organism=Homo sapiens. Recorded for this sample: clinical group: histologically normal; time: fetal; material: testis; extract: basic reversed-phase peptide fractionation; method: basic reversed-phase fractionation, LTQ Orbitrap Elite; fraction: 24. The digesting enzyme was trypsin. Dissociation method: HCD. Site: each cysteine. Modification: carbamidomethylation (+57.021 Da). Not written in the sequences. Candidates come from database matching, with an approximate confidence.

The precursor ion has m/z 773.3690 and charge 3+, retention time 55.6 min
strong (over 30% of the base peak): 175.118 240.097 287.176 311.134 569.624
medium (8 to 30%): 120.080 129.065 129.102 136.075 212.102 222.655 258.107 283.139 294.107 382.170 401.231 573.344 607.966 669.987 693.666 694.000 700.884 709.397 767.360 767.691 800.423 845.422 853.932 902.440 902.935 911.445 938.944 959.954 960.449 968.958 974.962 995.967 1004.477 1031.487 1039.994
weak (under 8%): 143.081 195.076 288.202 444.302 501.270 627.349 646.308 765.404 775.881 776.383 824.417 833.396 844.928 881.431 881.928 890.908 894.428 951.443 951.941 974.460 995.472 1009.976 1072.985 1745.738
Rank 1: (pyro)-QQAADDCEFLRAELDELRR
Confidence: high
Modifications: cyclisation to pyroglutamate on the N-terminus | From protein: Huntingtin-interacting protein 1 (HIP1, O00291) | Residues: 424-442 | Taxon: Homo sapiens | Observed mass: 2317.085 Da
Marked peaks:
ion	m/z
immonium F	120.08
int AA	143.08
y1	175.12
a2	212.10
y3²⁺	222.66
b2	240.10
int AAD	258.11
a3	283.14
y4²⁺	287.18
b3-NH3	294.11
b3	311.13
b4	382.17
y6²⁺	401.23
y3	444.30
y8²⁺	501.27
y4	573.34
y10-NH3²⁺	627.35
y16³⁺	669.99
y17³⁺	693.67
y17³⁺+i	694.00
y11-NH3²⁺	700.88
y11²⁺	709.40
y12-NH3²⁺	765.40
p-H2O³⁺	767.36
p-NH3³⁺	767.69
y13-H2O²⁺	844.93
y13-NH3²⁺	845.42
y13²⁺	853.93
y14-H2O²⁺	902.44
y14-NH3²⁺	902.94
y14²⁺	911.45
y15-H2O²⁺	959.95
y15-NH3²⁺	960.45
y15²⁺	968.96
y16-H2O²⁺	995.47
y16-NH3²⁺	995.97
y16²⁺	1004.48
y17-NH3²⁺	1031.49
y17²⁺	1039.99
b15	1745.74